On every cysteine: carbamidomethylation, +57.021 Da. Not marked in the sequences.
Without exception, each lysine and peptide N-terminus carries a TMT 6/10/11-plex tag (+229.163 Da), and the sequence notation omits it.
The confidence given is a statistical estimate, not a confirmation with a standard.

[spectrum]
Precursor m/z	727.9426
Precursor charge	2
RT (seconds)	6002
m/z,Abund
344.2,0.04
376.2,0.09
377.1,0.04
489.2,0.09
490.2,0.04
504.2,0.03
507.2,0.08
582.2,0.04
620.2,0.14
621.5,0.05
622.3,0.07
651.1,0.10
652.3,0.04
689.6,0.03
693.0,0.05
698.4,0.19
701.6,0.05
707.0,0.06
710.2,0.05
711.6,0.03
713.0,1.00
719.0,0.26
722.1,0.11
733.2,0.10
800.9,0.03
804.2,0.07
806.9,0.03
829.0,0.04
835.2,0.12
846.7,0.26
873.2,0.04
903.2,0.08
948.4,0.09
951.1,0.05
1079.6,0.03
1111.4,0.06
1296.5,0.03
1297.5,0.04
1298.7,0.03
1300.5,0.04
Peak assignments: 376.2 = y1, 504.2 = y2, 651.1 = y3, 722.1 = y4, 835.2 = y5, 948.4 = y6, 1111.4 = y7, 507.2 = b2, 620.2 = b3, 733.2 = b4, 804.2 = b5, 719.0 = parent-18^2, 652.3 = y3 iso1
Best candidate: NYLLAFQK
Probability: 0.99
Mods: only the fixed ones | Share of listed intensity explained: 34% | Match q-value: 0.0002 | From protein: WD repeat and FYVE domain-containing protein 3 (Wdfy3, Q6VNB8) | Taxon: Mus musculus | Precursor neutral mass: 1453.871 Da | Residues whose order the peaks leave open: none

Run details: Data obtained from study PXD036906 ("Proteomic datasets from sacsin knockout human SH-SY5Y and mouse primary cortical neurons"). Sample: Mus musculus. The peptides come from proteins digested with trypsin. Ions fragmented via CID. The fragment scans are low resolution (about ±0.5 m/z).